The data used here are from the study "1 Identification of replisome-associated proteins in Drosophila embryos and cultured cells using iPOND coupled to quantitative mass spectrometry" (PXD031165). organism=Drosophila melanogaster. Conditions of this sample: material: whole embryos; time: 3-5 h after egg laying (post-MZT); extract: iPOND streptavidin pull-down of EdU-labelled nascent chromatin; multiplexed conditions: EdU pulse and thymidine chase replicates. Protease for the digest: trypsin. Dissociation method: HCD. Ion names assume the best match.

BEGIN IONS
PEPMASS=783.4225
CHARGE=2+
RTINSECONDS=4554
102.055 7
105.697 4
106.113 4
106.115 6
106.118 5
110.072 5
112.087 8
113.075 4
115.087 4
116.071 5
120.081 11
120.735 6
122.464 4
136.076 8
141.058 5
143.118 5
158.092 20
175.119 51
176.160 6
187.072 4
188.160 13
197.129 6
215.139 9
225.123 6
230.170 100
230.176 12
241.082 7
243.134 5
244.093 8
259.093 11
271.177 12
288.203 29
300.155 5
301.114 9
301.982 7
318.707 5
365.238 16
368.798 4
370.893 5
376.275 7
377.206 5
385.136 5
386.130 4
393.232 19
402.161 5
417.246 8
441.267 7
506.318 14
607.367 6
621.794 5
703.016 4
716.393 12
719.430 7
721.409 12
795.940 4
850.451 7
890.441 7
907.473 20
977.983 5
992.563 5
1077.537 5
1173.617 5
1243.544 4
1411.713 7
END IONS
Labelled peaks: 175.119 (y1) | 288.203 (y2) | 417.246 (y3) | 716.393 (y6) | 1173.617 (y10) | 393.232 (b1) | 506.318 (b2) | 607.367 (b3) | 721.409 (b4) | 850.451 (b5) | 907.473 (b6) | 158.092 (y1-NH3) | 271.177 (y2-NH3) | 890.441 (b6-NH3) | 365.238 (a1) | 300.155 (int EGI) | 301.114 (int NEG) | 402.161 (int TNEG) | 102.055 (imm. E) | 112.087 (imm. R-NH3) | 136.076 (imm. Y) | 230.170 (whole tag)
Peptide: [TMT6plex]-YLTNEGIEELR 0.99
Modifications: a TMT 6/10/11-plex tag on the N-terminus
Calculated monoisotopic mass: 1564.8300 Da
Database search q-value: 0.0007
Neutral mass: 1564.830 Da
Peptide ends: one end was not made by the enzyme